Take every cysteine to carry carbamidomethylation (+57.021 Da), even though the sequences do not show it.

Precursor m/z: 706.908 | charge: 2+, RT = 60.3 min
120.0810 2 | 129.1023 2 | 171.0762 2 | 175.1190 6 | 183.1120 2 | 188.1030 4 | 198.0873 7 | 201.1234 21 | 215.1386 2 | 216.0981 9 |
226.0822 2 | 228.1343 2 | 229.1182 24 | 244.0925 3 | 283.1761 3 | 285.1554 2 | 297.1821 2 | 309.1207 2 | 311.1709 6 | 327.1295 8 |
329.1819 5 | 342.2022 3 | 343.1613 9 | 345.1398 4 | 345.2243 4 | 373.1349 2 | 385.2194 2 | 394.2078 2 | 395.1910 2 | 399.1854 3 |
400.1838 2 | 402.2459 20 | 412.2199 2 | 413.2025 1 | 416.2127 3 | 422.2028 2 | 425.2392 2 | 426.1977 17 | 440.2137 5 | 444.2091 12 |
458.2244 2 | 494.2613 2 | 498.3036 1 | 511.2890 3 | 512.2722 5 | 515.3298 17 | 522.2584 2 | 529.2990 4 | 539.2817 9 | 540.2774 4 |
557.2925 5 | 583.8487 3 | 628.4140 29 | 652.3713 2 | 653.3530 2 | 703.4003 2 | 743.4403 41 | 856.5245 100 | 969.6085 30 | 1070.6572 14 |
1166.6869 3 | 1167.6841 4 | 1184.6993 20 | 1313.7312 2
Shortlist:
  VENTILDILGGLR (0.99)
PTMs: none
Source protein: GMP reductase 1 (GMPR, P36959)
Order not shown by the fragments: G11-L12
Assigned peaks:
120.0810 2 unknown | 129.1023 2 unknown | 171.0762 2 unknown | 175.1190 6 y(1) | 183.1120 2 unknown | 188.1030 4 internal-NT-CO | 198.0873 7 internal-NT-H2O | 201.1234 21 a(2) | 215.1386 2 internal-TI | 216.0981 9 internal-NT |
226.0822 2 internal-EN-H2O | 228.1343 2 internal-LGG | 229.1182 24 b(2) | 244.0925 3 internal-EN | 283.1761 3 unknown | 285.1554 2 unknown | 297.1821 2 unknown | 309.1207 2 unknown | 311.1709 6 internal-NTI-H2O | 327.1295 8 internal-ENT-H2O |
329.1819 5 internal-NTI | 342.2022 3 internal-ILD | 343.1613 9 b(3) | 345.1398 4 internal-ENT | 345.2243 4 y(3) | 373.1349 2 unknown | 385.2194 2 y(4)-NH3 | 394.2078 2 unknown | 395.1910 2 unknown | 399.1854 3 unknown |
400.1838 2 unknown | 402.2459 20 y(4) | 412.2199 2 unknown | 413.2025 1 unknown | 416.2127 3 a(4) | 422.2028 2 unknown | 425.2392 2 unknown | 426.1977 17 b(4)-H2O | 440.2137 5 unknown | 444.2091 12 b(4) |
458.2244 2 internal-ENTI | 494.2613 2 unknown | 498.3036 1 y(5)-NH3 | 511.2890 3 unknown | 512.2722 5 unknown | 515.3298 17 y(5) | 522.2584 2 unknown | 529.2990 4 a(5) | 539.2817 9 b(5)-H2O | 540.2774 4 unknown |
557.2925 5 b(5) | 583.8487 3 y(11)-H2O^2 | 628.4140 29 y(6) | 652.3713 2 b(6)-H2O | 653.3530 2 b(6)-NH3 | 703.4003 2 unknown | 743.4403 41 y(7) | 856.5245 100 y(8) | 969.6085 30 y(9) | 1070.6572 14 y(10) |
1166.6869 3 y(11)-H2O | 1167.6841 4 unknown | 1184.6993 20 y(11) | 1313.7312 2 y(12)

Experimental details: The sample was obtained from Homo sapiens. Peptides were fragmented with HCD.